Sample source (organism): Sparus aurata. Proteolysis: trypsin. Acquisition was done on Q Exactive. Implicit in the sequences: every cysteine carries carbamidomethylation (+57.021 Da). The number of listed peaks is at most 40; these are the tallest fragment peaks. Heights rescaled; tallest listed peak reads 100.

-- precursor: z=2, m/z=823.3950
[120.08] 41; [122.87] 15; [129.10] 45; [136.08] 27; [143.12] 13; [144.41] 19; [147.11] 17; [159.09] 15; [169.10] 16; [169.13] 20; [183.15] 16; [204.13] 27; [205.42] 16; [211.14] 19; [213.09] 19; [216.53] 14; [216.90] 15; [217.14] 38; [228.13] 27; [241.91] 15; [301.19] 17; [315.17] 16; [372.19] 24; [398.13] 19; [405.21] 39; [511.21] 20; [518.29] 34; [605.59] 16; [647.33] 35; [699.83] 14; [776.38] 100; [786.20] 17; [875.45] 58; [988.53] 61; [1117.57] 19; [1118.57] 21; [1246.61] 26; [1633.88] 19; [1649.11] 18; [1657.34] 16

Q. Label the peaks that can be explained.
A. y7 776.38, y9 988.53, y8 875.45, y1-H2O 129.10, y4 405.21, y6 647.33, y5 518.29, y2 204.13, int(LN) 228.13, y11 1246.61, int(LNSG) 372.19, y10 isotope 1118.57, b6-H2O 511.21, y10 1117.57, y1 147.11, int(LNS) 315.17

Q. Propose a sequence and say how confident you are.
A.
1) GDGGLEELVEELNSGK [0.90]